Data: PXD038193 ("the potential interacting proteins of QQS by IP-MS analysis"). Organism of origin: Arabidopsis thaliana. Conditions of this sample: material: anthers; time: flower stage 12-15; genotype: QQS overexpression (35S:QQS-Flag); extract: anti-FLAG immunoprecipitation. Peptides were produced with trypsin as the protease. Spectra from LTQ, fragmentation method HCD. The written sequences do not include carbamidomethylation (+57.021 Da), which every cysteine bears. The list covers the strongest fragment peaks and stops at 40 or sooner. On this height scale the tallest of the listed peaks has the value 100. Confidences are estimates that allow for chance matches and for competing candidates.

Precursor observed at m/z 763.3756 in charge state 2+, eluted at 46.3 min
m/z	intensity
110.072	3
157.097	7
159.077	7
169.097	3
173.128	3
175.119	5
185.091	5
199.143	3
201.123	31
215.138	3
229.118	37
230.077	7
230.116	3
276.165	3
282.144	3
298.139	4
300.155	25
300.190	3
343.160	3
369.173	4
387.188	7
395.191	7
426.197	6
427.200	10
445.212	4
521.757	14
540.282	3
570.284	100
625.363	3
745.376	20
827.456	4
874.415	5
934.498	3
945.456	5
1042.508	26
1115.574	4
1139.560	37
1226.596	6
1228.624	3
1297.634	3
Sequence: DLASPPAEPWWTR [99%]
Modified residues: none
Calculated monoisotopic mass: 1524.7361 Da
Error: +0.3 ppm
Precursor neutral mass: 1524.737 Da
Order not fixed by the main ion series: D1-L2, P9-W11
Peaks accounted for: 570.284: y(9)²⁺ | 229.118: b(2) | 1139.560: y(9) | 201.123: a(2) | 1042.508: y(8) | 300.155: b(3) | 745.376: y(5) | 521.757: y(8)²⁺ | 395.191: internal PPAE | 157.097: internal SP-CO | 387.188: b(4) | 159.077: internal AS | 1226.596: y(10) | 185.091: internal SP | 175.119: y(1) | 945.456: y(7) | 874.415: y(6) | 298.139: internal PAE | 369.173: b(4)-H2O | 1297.634: y(11) | 276.165: y(2) | 169.097: internal PA | 282.144: b(3)-H2O